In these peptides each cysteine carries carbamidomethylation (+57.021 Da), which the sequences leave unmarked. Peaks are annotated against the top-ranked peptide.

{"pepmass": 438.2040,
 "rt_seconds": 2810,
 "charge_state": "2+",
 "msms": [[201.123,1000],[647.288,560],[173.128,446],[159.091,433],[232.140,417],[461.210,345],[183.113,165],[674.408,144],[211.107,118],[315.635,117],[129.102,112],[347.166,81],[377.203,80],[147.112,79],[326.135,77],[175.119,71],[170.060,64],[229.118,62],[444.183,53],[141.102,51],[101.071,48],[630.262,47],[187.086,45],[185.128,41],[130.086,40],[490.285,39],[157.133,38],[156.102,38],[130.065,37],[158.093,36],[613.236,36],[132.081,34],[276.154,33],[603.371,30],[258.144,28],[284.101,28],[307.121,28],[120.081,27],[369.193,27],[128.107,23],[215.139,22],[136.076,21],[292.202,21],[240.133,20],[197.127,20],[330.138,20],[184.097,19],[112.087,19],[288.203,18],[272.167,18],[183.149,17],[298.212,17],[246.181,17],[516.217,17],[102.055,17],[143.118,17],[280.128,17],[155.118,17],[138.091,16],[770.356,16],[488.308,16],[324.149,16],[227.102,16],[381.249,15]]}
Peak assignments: y1 +R (175.119), y2 +G (232.140), y3 +D (347.166), y4 +N (461.210), y5 +W (647.288), y5 2+ (324.149), b2 +DL (229.118), y1-NH3 (158.093), y3-NH3 (330.138), y4-NH3 (444.183), y5-NH3 (630.262), y5-NH3 2+ (315.635), b2-H2O (211.107), a2 (201.123), immonium R-NH3 (112.087), immonium W (159.091)
Peptide candidates:
1. DLWNDGR: 0.99
Mods: none | Formula: C37H54N12O13 | Calculated mass: 874.3933 Da | Precursor error: +0.1 ppm | Explained intensity: 61% | Bond coverage: 5 of 6 | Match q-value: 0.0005 | Protein: Signal transducer and activator of transcription 2 (STAT2, P52630) | Measured neutral mass: 874.393 Da

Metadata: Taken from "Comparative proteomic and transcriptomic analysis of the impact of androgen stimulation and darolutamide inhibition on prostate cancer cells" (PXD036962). Material from Homo sapiens was analysed. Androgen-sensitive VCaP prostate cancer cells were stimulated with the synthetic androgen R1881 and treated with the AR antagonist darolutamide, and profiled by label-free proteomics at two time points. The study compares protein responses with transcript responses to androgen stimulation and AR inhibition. The sample: strain: VCaP; material: prostate cancer cell line. enzyme=trypsin. Setup: Q Exactive Plus, HCD.